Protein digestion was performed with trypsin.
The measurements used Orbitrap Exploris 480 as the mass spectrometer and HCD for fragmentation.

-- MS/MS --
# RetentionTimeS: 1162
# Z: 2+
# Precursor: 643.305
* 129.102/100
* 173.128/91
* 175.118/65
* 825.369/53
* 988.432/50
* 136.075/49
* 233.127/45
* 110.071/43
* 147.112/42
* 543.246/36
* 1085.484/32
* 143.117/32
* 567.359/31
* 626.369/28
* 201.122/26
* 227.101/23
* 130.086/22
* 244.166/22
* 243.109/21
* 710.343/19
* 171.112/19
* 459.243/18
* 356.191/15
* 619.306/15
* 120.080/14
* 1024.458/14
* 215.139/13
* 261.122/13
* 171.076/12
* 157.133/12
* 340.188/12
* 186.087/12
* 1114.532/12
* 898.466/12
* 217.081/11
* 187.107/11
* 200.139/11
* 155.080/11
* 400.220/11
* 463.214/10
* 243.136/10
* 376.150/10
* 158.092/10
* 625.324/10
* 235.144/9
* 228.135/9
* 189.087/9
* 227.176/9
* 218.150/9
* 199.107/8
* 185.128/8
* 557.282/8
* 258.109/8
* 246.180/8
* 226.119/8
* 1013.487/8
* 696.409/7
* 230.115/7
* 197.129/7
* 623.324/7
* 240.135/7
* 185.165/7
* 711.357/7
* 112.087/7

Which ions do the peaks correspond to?
- 129.102: y1-H2O
- 130.086: y1-NH3
- 136.075: imm. Y
- 147.112: y1
- 173.128: a2
- 200.139: y2-H2O
- 201.122: b2
- 218.150: y2
- 376.150: int PYD
- 543.246: y9 2+
- 710.343: y6
- 825.369: y7
- 988.432: y8
- 1085.484: y9

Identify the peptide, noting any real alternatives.
TVPYDSYQNAK (99%)

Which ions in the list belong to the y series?
y1, y2, y6, y7, y8 and y9.

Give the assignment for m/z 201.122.
m/z 201.122 is assigned as b2, that is, the first 2 residues (TV), charge 1+.